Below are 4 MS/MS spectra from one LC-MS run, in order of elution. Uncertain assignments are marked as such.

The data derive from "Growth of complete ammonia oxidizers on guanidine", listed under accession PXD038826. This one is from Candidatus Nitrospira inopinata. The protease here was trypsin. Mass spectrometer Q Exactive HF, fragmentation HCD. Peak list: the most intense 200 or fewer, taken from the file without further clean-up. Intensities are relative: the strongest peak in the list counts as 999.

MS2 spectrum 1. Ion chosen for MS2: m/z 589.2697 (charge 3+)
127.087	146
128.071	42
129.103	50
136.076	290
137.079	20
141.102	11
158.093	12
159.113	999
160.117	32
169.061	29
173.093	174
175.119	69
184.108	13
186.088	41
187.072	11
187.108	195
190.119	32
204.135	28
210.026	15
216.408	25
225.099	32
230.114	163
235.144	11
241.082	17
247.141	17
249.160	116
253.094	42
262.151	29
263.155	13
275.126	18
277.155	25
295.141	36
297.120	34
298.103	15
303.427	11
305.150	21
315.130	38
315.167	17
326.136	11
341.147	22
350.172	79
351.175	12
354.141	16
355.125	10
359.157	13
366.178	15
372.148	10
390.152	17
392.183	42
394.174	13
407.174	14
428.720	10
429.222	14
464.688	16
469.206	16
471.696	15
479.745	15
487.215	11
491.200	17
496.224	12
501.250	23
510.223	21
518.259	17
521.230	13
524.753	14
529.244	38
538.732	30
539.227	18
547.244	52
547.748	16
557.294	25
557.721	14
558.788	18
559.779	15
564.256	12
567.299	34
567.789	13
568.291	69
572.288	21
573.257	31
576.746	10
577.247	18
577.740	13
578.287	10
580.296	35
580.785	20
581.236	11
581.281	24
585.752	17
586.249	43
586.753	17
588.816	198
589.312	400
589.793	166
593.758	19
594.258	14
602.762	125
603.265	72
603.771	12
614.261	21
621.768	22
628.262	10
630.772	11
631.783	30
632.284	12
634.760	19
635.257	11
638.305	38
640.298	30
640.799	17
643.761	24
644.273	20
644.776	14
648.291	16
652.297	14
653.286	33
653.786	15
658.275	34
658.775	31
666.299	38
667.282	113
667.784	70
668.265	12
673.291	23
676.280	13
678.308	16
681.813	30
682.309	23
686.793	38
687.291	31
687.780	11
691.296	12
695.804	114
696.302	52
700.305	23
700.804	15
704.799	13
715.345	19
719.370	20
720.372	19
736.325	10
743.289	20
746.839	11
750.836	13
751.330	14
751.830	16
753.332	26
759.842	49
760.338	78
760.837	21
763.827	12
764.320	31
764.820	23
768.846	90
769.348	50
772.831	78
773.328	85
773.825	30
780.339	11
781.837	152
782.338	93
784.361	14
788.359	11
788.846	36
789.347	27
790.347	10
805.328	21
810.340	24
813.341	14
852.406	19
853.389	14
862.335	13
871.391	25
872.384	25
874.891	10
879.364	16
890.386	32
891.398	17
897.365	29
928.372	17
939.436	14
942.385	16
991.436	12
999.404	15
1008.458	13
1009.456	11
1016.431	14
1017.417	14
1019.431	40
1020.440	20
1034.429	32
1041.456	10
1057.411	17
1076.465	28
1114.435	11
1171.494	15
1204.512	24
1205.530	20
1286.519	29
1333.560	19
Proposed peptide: unassigned

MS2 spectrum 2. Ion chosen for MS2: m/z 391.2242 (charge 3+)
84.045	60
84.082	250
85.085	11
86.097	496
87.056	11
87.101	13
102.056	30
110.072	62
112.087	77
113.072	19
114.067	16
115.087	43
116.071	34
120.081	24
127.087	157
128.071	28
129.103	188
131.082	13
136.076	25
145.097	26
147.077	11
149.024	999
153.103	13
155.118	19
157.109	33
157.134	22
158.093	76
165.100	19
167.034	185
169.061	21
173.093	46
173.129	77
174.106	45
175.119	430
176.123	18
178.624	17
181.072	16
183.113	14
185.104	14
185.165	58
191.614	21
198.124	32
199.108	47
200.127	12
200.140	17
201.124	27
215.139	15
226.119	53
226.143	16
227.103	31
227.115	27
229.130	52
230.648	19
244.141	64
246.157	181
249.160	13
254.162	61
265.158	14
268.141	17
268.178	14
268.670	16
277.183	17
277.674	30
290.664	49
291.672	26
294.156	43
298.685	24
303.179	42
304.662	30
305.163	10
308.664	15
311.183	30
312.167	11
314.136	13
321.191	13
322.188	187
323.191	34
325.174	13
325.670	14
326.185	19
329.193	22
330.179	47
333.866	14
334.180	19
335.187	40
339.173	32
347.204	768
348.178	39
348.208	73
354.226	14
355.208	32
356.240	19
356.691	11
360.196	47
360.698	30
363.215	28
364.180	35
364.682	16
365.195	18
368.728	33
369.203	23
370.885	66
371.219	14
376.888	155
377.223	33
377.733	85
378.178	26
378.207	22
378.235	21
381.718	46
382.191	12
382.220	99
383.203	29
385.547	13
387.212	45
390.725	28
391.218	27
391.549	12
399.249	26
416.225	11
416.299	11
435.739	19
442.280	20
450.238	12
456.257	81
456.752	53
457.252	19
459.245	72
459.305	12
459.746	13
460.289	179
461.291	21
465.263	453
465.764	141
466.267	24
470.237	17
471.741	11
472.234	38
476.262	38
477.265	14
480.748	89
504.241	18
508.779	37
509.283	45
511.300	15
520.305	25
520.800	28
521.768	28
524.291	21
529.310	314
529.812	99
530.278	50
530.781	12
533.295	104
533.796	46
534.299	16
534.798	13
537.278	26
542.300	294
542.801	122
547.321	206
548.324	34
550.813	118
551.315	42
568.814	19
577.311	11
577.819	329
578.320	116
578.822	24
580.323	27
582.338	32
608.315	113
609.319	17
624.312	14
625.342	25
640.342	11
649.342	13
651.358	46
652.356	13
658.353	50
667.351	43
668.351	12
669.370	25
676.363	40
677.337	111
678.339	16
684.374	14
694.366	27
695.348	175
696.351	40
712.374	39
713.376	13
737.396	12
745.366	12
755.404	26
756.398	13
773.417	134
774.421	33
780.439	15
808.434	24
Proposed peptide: AK[Carbamyl]RPESLTAR
Reliability: 55%
Also possible: [Carbamyl]-AKRPESLTAR - 35%
Taxon: Candidatus Nitrospira
Annotated peaks for the leading candidate: 84.045: imm E-18; 86.097: imm L/I; 87.101: imm L/I iso1; 102.056: imm E; 112.087: imm R-17; 113.072: b2-18^2; 145.097: int(TA-28); 157.109: y1-18; 158.093: y1-17; 165.100: y3-18^2; 173.093: int(TA); 173.129: int(SL-28); 174.106: y3^2; 175.119: y1; 176.123: y1 iso1; 183.113: int(SL-18); 191.614: b3-17^2; 199.108: int(PE-28); 200.127: b3^2; 201.124: int(SL); 215.139: int(LT); 226.119: b2-17; 227.103: int(PE); 229.130: y2-17; 230.648: y4^2; 246.157: y2; 254.162: int(RP); 265.158: y5-18^2; 304.662: b5-17^2; 305.163: b5-17^2 iso1; 314.136: int(PES); 329.193: y3-18; 330.179: y3-17; 347.204: y3; 348.178: b6-17^2; 348.208: y3 iso1; 356.691: b6^2; 365.195: int(RPE-18); 378.207: y7-18^2; 382.220: b3-17; 383.203: int(RPE); 385.547: prec-17^3; 387.212: y7^2; 399.249: b3; 442.280: y4-18; 456.257: y8-18^2; 456.752: y8-17^2; 457.252: y8-17^2 iso1; 460.289: y4; 461.291: y4 iso1; 465.263: y8^2; 465.764: y8^2 iso1; 466.267: y8^2 iso2; 470.237: int(RPES); 529.310: y5-18; 542.300: y9-17^2; 542.801: y9-17^2 iso1; 547.321: y5; 548.324: y5 iso1; 550.813: y9^2; 551.315: y9^2 iso1; 608.315: b5-17; 609.319: b5-17 iso1; 625.342: b5; 658.353: y6-18; 676.363: y6; 694.366: b6-18; 695.348: b6-17; 696.351: b6-17 iso1; 712.374: b6; 713.376: b6 iso1; 755.404: y7-18; 773.417: y7; 774.421: y7 iso1; 808.434: b7-17

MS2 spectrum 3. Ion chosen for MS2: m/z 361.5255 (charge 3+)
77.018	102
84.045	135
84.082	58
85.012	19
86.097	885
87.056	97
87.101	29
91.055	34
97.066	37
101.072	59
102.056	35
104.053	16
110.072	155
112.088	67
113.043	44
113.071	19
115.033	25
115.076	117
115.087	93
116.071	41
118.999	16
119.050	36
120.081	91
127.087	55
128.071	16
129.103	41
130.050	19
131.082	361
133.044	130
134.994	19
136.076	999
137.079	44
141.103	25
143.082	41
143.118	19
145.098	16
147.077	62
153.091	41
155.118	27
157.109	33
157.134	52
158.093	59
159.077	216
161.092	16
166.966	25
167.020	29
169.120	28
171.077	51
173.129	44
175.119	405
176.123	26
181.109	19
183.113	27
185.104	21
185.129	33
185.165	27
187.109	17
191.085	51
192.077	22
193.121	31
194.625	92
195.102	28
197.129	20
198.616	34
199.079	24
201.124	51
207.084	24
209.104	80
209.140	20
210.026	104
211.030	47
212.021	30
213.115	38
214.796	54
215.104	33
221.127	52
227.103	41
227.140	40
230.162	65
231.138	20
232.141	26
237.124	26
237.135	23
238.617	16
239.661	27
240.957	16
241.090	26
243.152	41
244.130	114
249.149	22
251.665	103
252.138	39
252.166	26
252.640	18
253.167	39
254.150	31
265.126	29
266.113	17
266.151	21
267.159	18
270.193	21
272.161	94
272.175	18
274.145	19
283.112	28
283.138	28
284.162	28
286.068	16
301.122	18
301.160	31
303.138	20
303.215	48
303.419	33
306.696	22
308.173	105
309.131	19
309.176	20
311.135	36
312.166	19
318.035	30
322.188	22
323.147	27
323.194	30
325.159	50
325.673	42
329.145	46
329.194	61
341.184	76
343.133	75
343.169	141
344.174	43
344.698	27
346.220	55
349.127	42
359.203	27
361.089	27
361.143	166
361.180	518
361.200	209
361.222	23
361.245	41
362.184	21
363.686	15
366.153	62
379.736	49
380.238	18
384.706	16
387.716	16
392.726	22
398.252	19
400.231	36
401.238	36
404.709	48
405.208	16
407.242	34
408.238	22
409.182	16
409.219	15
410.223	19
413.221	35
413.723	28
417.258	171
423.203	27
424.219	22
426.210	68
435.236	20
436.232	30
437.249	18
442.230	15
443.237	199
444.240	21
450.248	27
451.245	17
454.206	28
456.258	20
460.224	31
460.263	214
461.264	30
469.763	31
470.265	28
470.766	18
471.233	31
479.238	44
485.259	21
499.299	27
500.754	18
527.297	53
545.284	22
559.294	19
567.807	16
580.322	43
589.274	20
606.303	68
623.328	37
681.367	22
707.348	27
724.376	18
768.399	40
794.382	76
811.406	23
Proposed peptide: SALSTYNK[Carbamyl]R
Reliability: 90%
Monoisotopic mass: 1081.5516 Da
Precursor mass error: +2.8 ppm
Share of listed intensity explained: 39%
Bond coverage: 7 of 8
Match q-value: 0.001
Taxon: Candidatus Nitrospira
Annotated peaks: 86.097: imm L/I; 87.056: imm N; 87.101: imm L/I iso1; 112.088: imm R-17; 131.082: a2; 136.076: imm Y; 137.079: imm Y iso1; 157.109: y1-18; 157.134: int(AL-28); 158.093: y1-17; 159.077: b2; 173.129: int(LS-28); 175.119: y1; 176.123: y1 iso1; 183.113: int(LS-18); 185.129: int(AL); 201.124: int(LS); 254.150: b3-18; 272.161: b3; 312.166: y4^2; 329.194: y2-17; 341.184: b4-18; 346.220: y2; 442.230: b5-18; 443.237: y3-17; 444.240: y3-17 iso1; 460.263: y3; 461.264: y3 iso1; 606.303: y4-17; 623.328: y4; 707.348: y5-17; 724.376: y5; 794.382: y6-17; 811.406: y6

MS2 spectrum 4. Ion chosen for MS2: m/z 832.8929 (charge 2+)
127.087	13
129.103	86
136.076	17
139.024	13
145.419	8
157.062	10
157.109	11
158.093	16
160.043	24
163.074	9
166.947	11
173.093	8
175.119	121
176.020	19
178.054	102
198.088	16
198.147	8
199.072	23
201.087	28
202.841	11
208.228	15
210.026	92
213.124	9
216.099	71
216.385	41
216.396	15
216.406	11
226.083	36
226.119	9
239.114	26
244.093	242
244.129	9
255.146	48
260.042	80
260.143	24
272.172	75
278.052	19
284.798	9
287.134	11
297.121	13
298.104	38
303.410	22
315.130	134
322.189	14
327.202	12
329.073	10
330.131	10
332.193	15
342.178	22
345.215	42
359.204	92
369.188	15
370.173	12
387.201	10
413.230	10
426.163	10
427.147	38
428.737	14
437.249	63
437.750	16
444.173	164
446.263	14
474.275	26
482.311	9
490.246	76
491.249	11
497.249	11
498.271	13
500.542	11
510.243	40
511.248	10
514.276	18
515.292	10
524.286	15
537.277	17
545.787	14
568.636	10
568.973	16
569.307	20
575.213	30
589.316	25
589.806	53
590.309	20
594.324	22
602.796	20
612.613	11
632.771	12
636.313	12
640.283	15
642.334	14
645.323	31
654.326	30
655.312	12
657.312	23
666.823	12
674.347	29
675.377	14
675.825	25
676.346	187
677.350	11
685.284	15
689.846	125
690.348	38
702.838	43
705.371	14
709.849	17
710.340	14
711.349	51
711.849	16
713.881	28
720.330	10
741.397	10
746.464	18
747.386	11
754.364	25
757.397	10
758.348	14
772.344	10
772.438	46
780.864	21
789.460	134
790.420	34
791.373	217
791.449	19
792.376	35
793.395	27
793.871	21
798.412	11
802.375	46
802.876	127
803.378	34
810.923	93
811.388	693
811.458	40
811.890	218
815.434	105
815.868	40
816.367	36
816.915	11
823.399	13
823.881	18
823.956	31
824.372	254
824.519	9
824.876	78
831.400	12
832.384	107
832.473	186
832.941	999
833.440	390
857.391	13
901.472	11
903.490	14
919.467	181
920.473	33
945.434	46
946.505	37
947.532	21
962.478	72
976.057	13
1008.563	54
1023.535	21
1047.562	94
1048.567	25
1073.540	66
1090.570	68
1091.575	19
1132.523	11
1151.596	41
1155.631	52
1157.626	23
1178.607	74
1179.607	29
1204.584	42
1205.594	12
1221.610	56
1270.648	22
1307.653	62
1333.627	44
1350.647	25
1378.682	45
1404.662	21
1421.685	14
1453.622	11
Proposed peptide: NEAEMK[Carbamyl]KDSVMSPR
Reliability: 55%
Also possible: NEAEMKK[Carbamyl]DSVMSPR - 30%
Taxon: Candidatus Nitrospira
Annotated peaks for the leading candidate: 157.109: y1-18; 158.093: y1-17; 173.093: int(EA-28); 175.119: y1; 201.087: int(EA); 216.099: a2; 226.083: b2-18; 244.093: b2; 244.129: int(KD); 255.146: y2-17; 272.172: y2; 287.134: a3; 297.121: b3-18; 298.104: b3-17; 315.130: b3; 330.131: int(EAE); 342.178: y3-17; 359.204: y3; 426.163: b4-18; 427.147: b4-17; 444.173: b4; 490.246: y4; 491.249: y4 iso1; 537.277: y9-17^2; 545.787: y9^2; 575.213: b5; 589.316: y5; 602.796: y10-17^2; 666.823: y11-18^2; 675.825: y11^2; 676.346: y6; 677.350: y6 iso1; 702.838: y12-17^2; 711.349: y12^2; 711.849: y12^2 iso1; 791.373: y7; 792.376: y7 iso1; 823.881: prec-18^2; 824.372: prec-17^2; 824.876: prec-17^2 iso1; 857.391: b7-17; 919.467: y8; 920.473: y8 iso1; 1073.540: y9-17; 1090.570: y9; 1091.575: y9 iso1; 1204.584: y10-17; 1205.594: y10-17 iso1; 1221.610: y10; 1333.627: y11-17; 1350.647: y11; 1404.662: y12-17; 1421.685: y12